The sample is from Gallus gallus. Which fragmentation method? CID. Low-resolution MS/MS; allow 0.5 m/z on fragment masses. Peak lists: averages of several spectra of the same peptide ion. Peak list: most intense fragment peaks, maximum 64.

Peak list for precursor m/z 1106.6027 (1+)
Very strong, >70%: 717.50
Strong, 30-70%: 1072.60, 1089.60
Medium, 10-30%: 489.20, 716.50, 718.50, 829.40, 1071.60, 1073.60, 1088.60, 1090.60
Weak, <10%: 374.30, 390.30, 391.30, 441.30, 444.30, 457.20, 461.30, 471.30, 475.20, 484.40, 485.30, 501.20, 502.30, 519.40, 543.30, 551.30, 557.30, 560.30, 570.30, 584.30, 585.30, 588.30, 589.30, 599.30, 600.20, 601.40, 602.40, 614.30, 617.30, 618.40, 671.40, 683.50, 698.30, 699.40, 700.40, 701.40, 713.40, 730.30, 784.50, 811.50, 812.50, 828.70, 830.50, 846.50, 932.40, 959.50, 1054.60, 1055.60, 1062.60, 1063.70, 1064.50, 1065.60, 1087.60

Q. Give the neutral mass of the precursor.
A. 1105.595 Da, which is the difference m/z − 1.00728 multiplied by 1.

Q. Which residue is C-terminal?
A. R, that is, arginine.

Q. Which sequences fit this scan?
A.
  FLEVVQLCR | 99%

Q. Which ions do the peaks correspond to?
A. 717.50 is y6, 489.20 is b4, 588.30 is b5, 716.50 is b6, 829.40 is b7, 1088.60 is p-H2O, 1089.60 is p-NH3, 589.30 is b5 13C, 718.50 is y6 13C, 830.50 is b7 13C

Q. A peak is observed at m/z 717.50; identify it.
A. m/z 717.50 = y6; the last 6 residues (VVQLCR), charge 1+.